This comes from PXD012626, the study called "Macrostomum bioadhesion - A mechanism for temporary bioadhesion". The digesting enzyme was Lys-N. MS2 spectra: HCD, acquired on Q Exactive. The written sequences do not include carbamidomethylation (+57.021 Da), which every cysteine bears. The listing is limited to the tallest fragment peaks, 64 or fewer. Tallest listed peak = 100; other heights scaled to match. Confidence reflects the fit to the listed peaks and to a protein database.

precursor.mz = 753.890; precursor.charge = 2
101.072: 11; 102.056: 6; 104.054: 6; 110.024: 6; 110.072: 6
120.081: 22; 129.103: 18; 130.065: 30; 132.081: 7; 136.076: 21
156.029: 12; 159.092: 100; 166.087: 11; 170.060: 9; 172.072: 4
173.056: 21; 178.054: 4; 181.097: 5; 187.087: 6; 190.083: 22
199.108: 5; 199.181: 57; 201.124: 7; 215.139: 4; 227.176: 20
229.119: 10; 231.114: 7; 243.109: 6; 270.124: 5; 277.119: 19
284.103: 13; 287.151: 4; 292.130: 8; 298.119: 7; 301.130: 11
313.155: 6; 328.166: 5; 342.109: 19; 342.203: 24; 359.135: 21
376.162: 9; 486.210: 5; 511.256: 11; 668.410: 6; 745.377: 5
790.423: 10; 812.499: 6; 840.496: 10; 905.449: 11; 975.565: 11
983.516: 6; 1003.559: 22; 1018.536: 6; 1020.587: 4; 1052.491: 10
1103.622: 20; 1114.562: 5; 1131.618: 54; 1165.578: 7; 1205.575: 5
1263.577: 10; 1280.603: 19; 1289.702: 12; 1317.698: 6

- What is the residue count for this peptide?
  A total of 13 residues.

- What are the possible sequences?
  1. ILDLGRTAYQWNG | 99%

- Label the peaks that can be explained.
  {"101.072": "immonium Q", "136.076": "immonium Y", "159.092": "immonium W", "172.072": "y2-H2O", "173.056": "y2-NH3", "190.083": "y2", "199.181": "a2", "201.124": "internal-LD-CO", "227.176": "b2", "229.119": "internal-LD", "292.130": "internal-YQ", "301.130": "internal-WN", "342.203": "b3", "359.135": "y3-NH3", "376.162": "y3", "486.210": "y4-H2O", "668.410": "b6", "745.377": "parent-NH3^2", "812.499": "a8", "840.496": "b8", "975.565": "a9", "1003.559": "b9", "1052.491": "y9", "1103.622": "a10", "1131.618": "b10", "1165.578": "y10", "1263.577": "y11-NH3", "1280.603": "y11", "1289.702": "a11", "1317.698": "b11"}

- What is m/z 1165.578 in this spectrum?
  m/z 1165.578, ion y10, the last 10 residues (LGRTAYQWNG), charge 1+.

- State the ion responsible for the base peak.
  At m/z 159.092: immonium W, corresponding to the immonium ion of tryptophan.

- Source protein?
  Gelsolin-like domain-containing protein (A0A1I8GS75), residues 241 to 253; number of other genes with the same peptide: 4.